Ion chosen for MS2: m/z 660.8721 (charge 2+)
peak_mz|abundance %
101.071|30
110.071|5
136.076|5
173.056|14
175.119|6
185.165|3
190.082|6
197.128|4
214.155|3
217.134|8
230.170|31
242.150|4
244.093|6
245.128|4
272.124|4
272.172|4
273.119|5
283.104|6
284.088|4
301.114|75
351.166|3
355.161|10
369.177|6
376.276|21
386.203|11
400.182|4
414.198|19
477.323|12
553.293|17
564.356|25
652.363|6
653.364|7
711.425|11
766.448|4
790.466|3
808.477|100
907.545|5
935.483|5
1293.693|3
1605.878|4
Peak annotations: 376.276 y1; 477.323 y2; 564.356 y3; 711.425 y4; 808.477 y5; 907.545 y6; 173.056 b2; 301.114 b3; 414.198 b4; 790.466 y5-H2O; 283.104 b3-H2O; 284.088 b3-NH3; 273.119 a3; 386.203 a4; 652.363 parent-NH3^2; 197.128 int. VP; 214.155 int. QL-CO; 217.134 int. PF-CO; 242.150 int. QL; 244.093 int. DQ; 245.128 int. PF; 101.071 immonium Q; 230.170 intact tag
Interpretation: GDQLVPFSTK[TMT6plex]
Assignment confidence: 0.99
Theoretical neutral mass: 1319.7288 Da; Error: +0.6 ppm; Bonds covered: 8 of 9; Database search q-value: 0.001; From protein: Transmembrane protein 43 (TMEM43, Q9BTV4); Location: 269-278; Species: Homo sapiens; Precursor neutral mass: 1319.730 Da

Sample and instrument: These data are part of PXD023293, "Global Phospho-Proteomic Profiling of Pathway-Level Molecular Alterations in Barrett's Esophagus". The sample is from Homo sapiens. The sample: material: esophageal biopsy; multiplexed: Barrett's esophagus, paired adjacent normal and non-Barrett's control biopsies. For digestion, trypsin was used. Spectrometer: Q Exactive HF-X. Charge deconvolution was applied to those fragments whose charge was readable.